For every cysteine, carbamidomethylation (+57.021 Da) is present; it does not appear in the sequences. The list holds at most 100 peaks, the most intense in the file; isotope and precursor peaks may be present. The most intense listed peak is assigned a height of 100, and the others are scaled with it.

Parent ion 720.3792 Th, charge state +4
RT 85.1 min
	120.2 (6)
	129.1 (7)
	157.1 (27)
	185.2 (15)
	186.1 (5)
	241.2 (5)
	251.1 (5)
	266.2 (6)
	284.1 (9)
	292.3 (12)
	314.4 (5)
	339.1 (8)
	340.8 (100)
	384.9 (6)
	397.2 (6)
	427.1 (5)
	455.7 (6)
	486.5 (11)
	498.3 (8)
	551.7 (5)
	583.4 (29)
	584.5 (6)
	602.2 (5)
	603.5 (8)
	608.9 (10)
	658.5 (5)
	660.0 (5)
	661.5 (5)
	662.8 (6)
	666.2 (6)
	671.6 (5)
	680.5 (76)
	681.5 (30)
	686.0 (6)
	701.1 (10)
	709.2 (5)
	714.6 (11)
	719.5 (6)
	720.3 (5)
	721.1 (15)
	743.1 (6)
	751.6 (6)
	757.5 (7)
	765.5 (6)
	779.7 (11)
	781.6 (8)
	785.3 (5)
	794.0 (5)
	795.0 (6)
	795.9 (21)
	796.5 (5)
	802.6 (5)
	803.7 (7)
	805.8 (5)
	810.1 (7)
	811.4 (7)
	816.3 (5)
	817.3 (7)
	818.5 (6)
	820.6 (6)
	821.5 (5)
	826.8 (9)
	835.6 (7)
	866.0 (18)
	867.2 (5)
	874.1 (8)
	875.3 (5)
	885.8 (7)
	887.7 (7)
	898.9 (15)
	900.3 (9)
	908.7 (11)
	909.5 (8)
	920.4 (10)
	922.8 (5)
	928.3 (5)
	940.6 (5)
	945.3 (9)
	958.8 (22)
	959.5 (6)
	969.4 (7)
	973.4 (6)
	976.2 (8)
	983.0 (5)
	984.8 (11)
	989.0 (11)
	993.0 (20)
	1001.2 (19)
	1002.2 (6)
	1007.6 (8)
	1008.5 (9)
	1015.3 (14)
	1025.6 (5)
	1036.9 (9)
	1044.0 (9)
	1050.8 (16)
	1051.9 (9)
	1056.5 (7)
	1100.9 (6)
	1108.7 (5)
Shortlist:
  ALGQFMLDLHTGEHGYTEVVPPVLVR (90%)
Elemental formula: C131H204N34O37S
Calculated monoisotopic mass: 2877.4847 Da
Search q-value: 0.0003
Source protein: Serine--tRNA ligase (serS, A9VY49)
Precursor neutral mass: 2877.488 Da
Order not shown by the fragments: A1-L2, G3-T11, G12-Y16, V23-R26
Peak annotations: 486.5 y4, 583.4 y5 +P, 292.3 y5 2+, 680.5 y6 +P, 340.8 y6 2+, 779.7 y7 +V, 1007.6 y9 +EV, 1108.7 y10 +T, 826.8 y15 2+, 898.9 y24 3+, 185.2 b2 +AL, 1001.2 b18 2+, 157.1 y1-H2O or a2, 1050.8 b19 2+ or y19-H2O 2+, 584.5 y5 isotope, 681.5 y6 isotope

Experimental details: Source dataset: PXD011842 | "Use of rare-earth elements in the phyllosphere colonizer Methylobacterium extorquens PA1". Species of origin: Methylorubrum extorquens PA1. Conditions of this sample: strain: PA1; material: bacterial cells. Digestion was done with trypsin. Mass spectrometer: Orbitrap Fusion. Fragmentation method: HCD. Fragment tolerance: 0.5 m/z.